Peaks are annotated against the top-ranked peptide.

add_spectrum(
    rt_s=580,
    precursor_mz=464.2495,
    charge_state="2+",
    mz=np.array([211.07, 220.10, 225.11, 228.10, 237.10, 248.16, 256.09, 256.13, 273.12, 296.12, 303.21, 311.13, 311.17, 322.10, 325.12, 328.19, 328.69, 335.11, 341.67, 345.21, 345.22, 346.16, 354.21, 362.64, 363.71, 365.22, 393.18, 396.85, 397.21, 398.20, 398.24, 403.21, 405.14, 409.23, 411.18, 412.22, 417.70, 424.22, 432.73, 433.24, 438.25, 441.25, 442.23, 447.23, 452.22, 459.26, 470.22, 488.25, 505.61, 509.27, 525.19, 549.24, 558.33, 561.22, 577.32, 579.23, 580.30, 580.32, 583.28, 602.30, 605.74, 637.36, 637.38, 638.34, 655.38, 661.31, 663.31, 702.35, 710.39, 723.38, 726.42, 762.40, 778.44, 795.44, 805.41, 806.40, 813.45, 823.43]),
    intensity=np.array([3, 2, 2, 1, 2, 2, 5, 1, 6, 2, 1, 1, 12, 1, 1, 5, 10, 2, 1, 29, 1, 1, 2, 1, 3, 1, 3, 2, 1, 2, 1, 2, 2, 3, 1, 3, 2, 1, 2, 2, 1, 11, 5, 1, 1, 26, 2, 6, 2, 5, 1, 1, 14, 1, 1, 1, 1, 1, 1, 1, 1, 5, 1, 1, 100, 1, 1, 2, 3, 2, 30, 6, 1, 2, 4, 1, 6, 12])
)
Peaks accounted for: 248.16 [y2], 256.09 [b3-NH3], 256.13 [internal SAP], 273.12 [b3], 311.17 [internal PVN], 328.19 [y6++], 345.21 [y3], 363.71 [y7++], 441.25 [y4-H2O], 442.23 [y4-NH3], 459.26 [y4], 509.27 [internal PVNPT], 558.33 [y5], 583.28 [b6], 637.36 [y6-H2O], 655.38 [y6], 663.31 [b7-NH3], 726.42 [y7], 795.44 [y8-H2O], 813.45 [y8]
Potential peptides: {"NSAPVNPTK": "99%"}
Mods: none
Error: +2.5 ppm
Intensity explained: 69%
Protein: Peptidase, M23/M37 family (BruAb1_0900, Q57DL9)
Location: 415-423
Taxon: Brucella abortus
Neutral mass: 926.484 Da
Residues whose order the peaks leave open: T8-K9

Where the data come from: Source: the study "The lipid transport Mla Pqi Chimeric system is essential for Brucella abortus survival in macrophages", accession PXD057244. Origin (species): Brucella abortus. Enzyme used for proteolysis: trypsin. The mass spectrometer was timsTOF Pro.